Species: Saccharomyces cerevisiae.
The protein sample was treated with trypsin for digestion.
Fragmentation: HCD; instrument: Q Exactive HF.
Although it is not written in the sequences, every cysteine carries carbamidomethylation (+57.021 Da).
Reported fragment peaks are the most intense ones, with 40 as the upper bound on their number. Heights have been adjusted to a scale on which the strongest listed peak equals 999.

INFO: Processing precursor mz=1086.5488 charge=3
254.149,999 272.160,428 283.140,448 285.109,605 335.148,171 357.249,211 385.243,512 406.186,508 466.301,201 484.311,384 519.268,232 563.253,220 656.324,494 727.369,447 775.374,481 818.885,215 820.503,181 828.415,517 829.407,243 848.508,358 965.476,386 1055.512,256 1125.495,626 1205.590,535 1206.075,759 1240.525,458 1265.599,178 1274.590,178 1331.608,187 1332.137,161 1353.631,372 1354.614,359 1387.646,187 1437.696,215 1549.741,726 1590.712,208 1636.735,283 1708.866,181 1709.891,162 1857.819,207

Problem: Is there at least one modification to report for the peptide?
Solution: No reportable modification.

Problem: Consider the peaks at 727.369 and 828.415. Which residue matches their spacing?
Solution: The difference is 101.046, which corresponds to threonine (T), residue mass 101.048.

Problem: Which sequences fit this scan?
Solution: ATVIVLNHPGQISAGYSPVLDCHTAHIACR, 0.99

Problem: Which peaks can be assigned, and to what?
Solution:
254.149 b3-H2O
272.160 b3
283.140 internal PGQ
335.148 y2
357.249 a4
385.243 b4
406.186 y3
466.301 b5-H2O
484.311 b5
519.268 y4
563.253 y9++
656.324 y5
727.369 y6
775.374 y13++
818.885 y14++
820.503 a8
828.415 y7
848.508 b8
965.476 y8
1055.512 y19-H2O++
1125.495 y9
1205.590 y22++
1240.525 y10
1265.599 y23-NH3++
1353.631 y11
1387.646 y25++
1549.741 y13

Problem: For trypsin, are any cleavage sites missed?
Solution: No site was missed.